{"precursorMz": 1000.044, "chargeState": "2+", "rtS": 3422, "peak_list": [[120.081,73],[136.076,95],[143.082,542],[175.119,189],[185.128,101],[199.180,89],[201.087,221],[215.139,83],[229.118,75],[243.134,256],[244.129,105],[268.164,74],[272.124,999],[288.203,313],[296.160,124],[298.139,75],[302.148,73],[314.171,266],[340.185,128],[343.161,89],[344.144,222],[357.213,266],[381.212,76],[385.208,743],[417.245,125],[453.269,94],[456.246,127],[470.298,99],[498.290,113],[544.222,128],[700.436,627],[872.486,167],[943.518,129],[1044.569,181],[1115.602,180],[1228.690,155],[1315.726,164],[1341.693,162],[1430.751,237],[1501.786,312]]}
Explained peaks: 272.124 is b3, 385.208 is b4, 700.436 is y6, 143.082 is b2, 288.203 is y2, 1501.786 is y15, 314.171 is int. AEL, 357.213 is a4, 243.134 is int. EL, 1430.751 is y14, 201.087 is int. AE, 175.119 is y1, 1044.569 is y10, 1115.602 is y11, 872.486 is y8, 1315.726 is y13, 1228.690 is y12, 943.518 is y9, 417.245 is y3, 296.160 is int. AEL-H2O, 498.290 is b5, 244.129 is a3, 185.128 is int. IA, 470.298 is a5, 343.161 is int. GDGL, 215.139 is int. EL-CO
Putative peptide: AAELIAN[Deamidated]SLATAGDGLIELR (high)
PTMs: deamidation on N7
Monoisotopic mass: 1998.0633 Da
Matched intensity: 82%
Bonds covered: 15 of 19
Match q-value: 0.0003
Precursor neutral mass: 1998.073 Da

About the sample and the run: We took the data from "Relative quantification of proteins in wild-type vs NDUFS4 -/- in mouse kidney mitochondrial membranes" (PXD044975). The analysed material came from Mus musculus. Sample details: material: kidney mitochondrial membranes; genotype: wild type; health: healthy; time: age 4-5 weeks. Proteins were digested with trypsin. Acquired on Q Exactive HF with HCD.